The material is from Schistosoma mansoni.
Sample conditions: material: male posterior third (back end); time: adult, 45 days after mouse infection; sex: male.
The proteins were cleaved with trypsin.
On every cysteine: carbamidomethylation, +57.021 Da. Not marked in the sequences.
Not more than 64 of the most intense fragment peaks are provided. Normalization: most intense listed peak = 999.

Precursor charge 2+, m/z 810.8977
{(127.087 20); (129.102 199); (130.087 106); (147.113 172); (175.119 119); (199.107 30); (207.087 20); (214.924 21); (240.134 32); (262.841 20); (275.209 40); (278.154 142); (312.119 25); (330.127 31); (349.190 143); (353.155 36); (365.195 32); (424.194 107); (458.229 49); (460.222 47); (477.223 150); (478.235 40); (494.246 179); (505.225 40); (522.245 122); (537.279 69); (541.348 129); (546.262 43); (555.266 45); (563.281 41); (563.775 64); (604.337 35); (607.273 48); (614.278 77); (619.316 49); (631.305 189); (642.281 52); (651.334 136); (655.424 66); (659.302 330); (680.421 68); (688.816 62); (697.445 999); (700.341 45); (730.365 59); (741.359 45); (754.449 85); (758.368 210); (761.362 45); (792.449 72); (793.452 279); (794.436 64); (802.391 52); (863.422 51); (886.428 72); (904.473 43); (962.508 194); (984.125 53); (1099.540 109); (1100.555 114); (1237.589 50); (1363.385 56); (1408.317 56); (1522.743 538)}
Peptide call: VGNNHHVQKEEAMK 0.99
Modified residues: none; Chemical formula: C67H109N23O22S; Theoretical neutral mass: 1619.7838 Da; Explained intensity: 41%; Source protein: Large ribosomal subunit protein uL5 (G4VMJ5); Order not shown by the fragments: G2-H5
Labelled peaks: 147.113 y1; 278.154 y2; 349.190 y3; 478.235 y4; 607.273 y5; 863.422 y7; 962.508 y8; 1099.540 y9; 761.362 y13++; 522.245 b5; 659.302 b6; 758.368 b7; 886.428 b8; 130.087 y1-NH3; 460.222 y4-H2O; 505.225 b5-NH3; 642.281 b6-NH3; 563.281 b10-H2O++; 563.775 b10-NH3++; 129.102 a2; 494.246 a5; 631.305 a6; 802.391 parent-NH3++; 312.119 EEA-H2O internal; 330.127 EEA internal; 365.195 HVQ internal